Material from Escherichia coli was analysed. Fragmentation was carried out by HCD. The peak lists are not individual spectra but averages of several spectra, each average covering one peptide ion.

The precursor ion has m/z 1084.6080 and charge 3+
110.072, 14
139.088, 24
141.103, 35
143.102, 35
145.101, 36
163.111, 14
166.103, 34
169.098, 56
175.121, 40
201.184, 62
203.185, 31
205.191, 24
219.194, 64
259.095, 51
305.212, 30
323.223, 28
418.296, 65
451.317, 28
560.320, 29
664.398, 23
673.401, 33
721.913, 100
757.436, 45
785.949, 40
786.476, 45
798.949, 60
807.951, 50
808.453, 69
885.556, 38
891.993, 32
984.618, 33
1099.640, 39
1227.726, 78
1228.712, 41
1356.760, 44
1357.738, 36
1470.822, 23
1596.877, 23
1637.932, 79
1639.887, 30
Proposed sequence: (itraq8)-IK(itraq8)GFSGEDATPALEGADVVLISAGVAR
Chance of being right: 99%
PTMs: an iTRAQ 8-plex tag on the N-terminus and an iTRAQ 8-plex tag on K2; Monoisotopic mass: 3250.8023 Da; Matched intensity: 66%; Protein match: Malate dehydrogenase (mdh, P61889); Residues: 55-81; Order not fixed by the main ion series: K2-E7, P11-A12, G15-A16, S22-A26
Annotated peaks: 175.12 = y1; 560.32 = y6; 673.40 = y7; 786.48 = y8; 885.56 = y9; 984.62 = y10; 1099.64 = y11; 1227.73 = y13; 1356.76 = y14; 1637.93 = y17; 418.30 = b1; 664.40 = b7^2+; 721.91 = b8^2+; 757.44 = b9^2+; 807.95 = b10^2+; 891.99 = b12^2+; 1596.88 = b10-H2O; 798.95 = b10-H2O^2+; 141.10 = internal PA-CO; 169.10 = internal PA; 305.21 = whole tag; 808.45 = b10^2+ 13C; 1228.71 = y13 13C